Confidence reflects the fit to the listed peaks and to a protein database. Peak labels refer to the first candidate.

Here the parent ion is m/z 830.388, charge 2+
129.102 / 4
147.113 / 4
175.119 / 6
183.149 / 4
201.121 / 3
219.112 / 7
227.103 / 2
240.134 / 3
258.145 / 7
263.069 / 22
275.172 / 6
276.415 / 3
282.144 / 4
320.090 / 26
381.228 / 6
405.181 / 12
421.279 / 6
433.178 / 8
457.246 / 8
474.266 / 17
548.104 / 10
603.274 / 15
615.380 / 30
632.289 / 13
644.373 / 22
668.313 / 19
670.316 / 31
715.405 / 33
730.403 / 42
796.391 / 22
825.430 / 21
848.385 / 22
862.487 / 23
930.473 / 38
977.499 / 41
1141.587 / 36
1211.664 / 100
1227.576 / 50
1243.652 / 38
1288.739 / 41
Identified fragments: 147.113 y1; 275.172 y2; 474.266 y4; 644.373 y6; 715.405 y7; 862.487 y8; 977.499 y9; 263.069 b2; 320.090 b3; 433.178 b4; 129.102 y1-H2O; 258.145 y2-NH3; 457.246 y4-NH3; 405.181 a4
Plausible peptides:
1. M[Oxidation]DGLSYDFAAVQAQK (near certain)
Mods: oxidation on M1
Elemental formula: C72H110N18O25S
Theoretical neutral mass: 1658.7610 Da
Share of listed intensity explained: 29%
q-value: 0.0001
Protein match: Dihydrolipoyl dehydrogenase (CHLRE_18g749847v5, A8J1T4)
Protein's organism: Chlamydomonas reinhardtii
Observed mass: 1658.761 Da
Order not fixed by the main ion series: M1-D2, S5-Y6, A10-V11, Q12-A13

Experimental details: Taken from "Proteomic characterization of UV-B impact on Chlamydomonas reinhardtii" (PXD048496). The sample under study is from Chlamydomonas reinhardtii. Recorded for this sample: material: cells, membrane-enriched pellet; treatment: control (UV-B blocked); time: 16 h; medium: High Salt Medium. The peptides come from proteins digested with trypsin. MS used: Q Exactive HF.